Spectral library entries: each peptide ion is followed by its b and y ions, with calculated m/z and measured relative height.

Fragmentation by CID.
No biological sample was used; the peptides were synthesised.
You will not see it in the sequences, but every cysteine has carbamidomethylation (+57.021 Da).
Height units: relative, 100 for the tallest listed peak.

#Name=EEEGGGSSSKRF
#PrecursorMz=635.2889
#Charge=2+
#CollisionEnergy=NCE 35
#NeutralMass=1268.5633
# mz	Rel. Int.	annotation
259.092	6	b2
322.187	17	y2
413.214	11	y8++
441.725	56	y9++
450.282	11	y3
506.246	100	y10++
537.314	17	y4
552.749	67	b11++
570.768	44	y11++
624.346	17	y5
711.378	22	y6
768.400	17	y7
825.421	17	y8
882.443	50	y9
1011.485	22	y10

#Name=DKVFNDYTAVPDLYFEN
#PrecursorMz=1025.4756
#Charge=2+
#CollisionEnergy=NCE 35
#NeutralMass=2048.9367
# mz	Rel. Int.	annotation
409.172	1	y3
572.235	2	y4
685.319	1	y5
719.336	2	b6
882.399	3	b7
894.928	4	b15++
897.399	100	y7
959.449	9	b16++
967.962	1	y16++
983.447	4	b8
996.467	16	y8
1054.484	12	b9
1067.504	3	y9
1153.552	98	b10
1168.552	3	y10
1365.632	1	b12
1478.716	3	b13
1641.780	3	b14
1788.848	1	b15

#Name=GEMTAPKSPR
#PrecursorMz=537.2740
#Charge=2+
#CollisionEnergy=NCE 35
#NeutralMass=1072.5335
# mz	Rel. Int.	annotation
175.119	3	y1
187.071	4	b2
272.172	6	y2
292.679	8	y5++
318.112	5	b3
328.198	5	y6++
359.204	11	y3
378.722	17	y7++
401.692	4	b8++
419.159	7	b4
444.242	52	y8++
487.299	8	y4
490.197	8	b5
508.763	8	y9++
584.352	100	y5
587.249	2	b6
655.389	28	y6
715.344	1	b7
756.436	20	y7
802.376	4	b8
887.477	6	y8
899.429	3	b9

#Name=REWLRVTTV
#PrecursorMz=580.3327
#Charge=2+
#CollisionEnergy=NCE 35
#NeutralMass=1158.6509
# mz	Rel. Int.	annotation
219.134	25	y2
286.151	38	b2
371.211	100	b5++
420.746	38	b6++
471.269	38	b7++
472.230	25	b3
521.793	100	b8++
585.314	25	b4
688.435	25	y6
874.515	88	y7
1003.557	75	y8

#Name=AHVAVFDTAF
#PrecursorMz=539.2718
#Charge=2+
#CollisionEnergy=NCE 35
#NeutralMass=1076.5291
# mz	Rel. Int.	annotation
166.086	23	y1
237.123	10	y2
308.172	1	b3
338.171	3	y3
379.209	3	b4
421.214	18	b8++
453.198	13	y4
456.732	70	b9++
478.277	33	b5
503.753	5	y9++
600.266	26	y5
625.346	24	b6
699.335	3	y6
740.373	10	b7
841.420	26	b8
912.457	100	b9

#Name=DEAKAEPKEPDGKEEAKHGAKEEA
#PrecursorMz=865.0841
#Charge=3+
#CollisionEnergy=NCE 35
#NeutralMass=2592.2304
# mz	Rel. Int.	annotation
316.114	7	b3
348.140	2	y3
435.222	2	b8++
444.209	3	b4
476.235	7	y4
515.246	15	b5
547.272	4	y5
599.789	4	y11++
604.294	24	y6
605.783	8	b11++
644.289	33	b6
663.836	3	y12++
692.347	83	y13++
698.341	6	b13++
741.341	34	b7
749.860	28	y14++
762.862	4	b14++
798.387	49	y15++
827.384	45	b15++
869.436	9	b8
926.950	33	b17++
940.485	15	y9
975.482	100	y18++
998.479	18	b9
1023.990	4	b19++
1040.003	8	y19++
1059.509	15	b20++
1069.527	14	y10
1075.522	68	y20++
1095.532	5	b10
1123.556	5	b21++
1139.569	9	y21++
1188.077	4	b22++
1198.570	12	y11
1210.559	34	b11
1383.686	10	y13
1395.675	2	b13
1595.766	3	y15

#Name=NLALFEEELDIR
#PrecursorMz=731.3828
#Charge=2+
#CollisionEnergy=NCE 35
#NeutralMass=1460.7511
# mz	Rel. Int.	annotation
228.134	11	b2
288.203	28	y2
299.171	32	b3
387.703	2	y6++
403.230	25	y3
412.255	23	b4
452.225	3	y7++
516.314	18	y4
559.324	17	b5
582.301	10	y9++
617.819	22	y10++
645.357	26	y5
674.361	15	y11++
688.366	16	b6
774.399	27	y6
817.409	12	b7
903.442	48	y7
946.452	10	b8
1050.510	100	y8
1059.536	22	b9
1163.594	50	y9
1174.563	21	b10
1234.631	37	y10
1287.647	17	b11

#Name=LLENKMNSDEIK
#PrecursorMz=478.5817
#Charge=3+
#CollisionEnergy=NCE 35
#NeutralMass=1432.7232
# mz	Rel. Int.	annotation
147.113	2	y1
227.175	37	b2
260.197	14	y2
296.153	1	y5++
299.682	3	b5++
353.174	8	y6++
356.218	12	b3
365.202	9	b6++
389.239	5	y3
418.695	6	y7++
422.223	13	b7++
465.739	6	b8++
470.261	7	b4
504.266	13	y4
523.253	4	b9++
539.763	24	y9++
587.774	15	b10++
591.298	26	y5
598.356	5	b5
604.285	100	y10++
644.316	5	b11++
660.827	45	y11++
705.341	23	y6
729.396	7	b6
836.382	3	y7
843.439	1	b7